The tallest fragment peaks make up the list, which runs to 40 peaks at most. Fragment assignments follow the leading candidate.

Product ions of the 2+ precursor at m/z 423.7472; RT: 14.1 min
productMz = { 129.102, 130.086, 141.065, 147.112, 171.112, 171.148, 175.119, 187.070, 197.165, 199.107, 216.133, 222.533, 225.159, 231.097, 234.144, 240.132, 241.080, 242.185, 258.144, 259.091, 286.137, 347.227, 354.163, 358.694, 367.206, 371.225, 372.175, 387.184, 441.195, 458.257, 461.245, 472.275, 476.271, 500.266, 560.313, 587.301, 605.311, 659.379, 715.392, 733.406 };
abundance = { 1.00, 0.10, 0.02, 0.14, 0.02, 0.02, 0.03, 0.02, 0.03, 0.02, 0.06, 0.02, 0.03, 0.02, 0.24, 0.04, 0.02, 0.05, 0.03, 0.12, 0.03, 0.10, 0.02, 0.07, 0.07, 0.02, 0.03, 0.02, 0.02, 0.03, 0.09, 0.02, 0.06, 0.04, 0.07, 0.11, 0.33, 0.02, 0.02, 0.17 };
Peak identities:
147.11: y1 +K
234.14: y2 +S
347.23: y3 +I
476.27: y4 +E
605.31: y5 +E
733.41: y6 +K
367.21: y6^2+
242.19: b2 +LK
371.23: b3 +E
500.27: b4 +E
129.10: y1-18
130.09: y1-17
216.13: y2-18
458.26: y4-18
587.30: y5-18
715.39: y6-18
358.69: y6-17^2+
225.16: b2-17
472.28: a4
231.10: internal EE-28
240.13: internal KE-18
241.08: internal EE-18
258.14: internal KE
259.09: internal EE
354.16: internal EEI-18
372.18: internal EEI
387.18: internal KEE
Match: LKEEISK [90%]
Elemental formula: C37H67N9O13
Error: -7.1 ppm
Backbone bonds with an ion: 6 of 6
Precursor neutral mass: 845.480 Da
Residues whose order the peaks leave open: none

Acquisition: The analysed material came from Mus musculus. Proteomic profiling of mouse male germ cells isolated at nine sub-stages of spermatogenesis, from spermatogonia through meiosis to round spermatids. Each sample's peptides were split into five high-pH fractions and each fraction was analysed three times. The sample: material: male germ cells; fraction: fraction 1. The proteins underwent trypsin digestion. These are HCD spectra acquired on Q Exactive HF.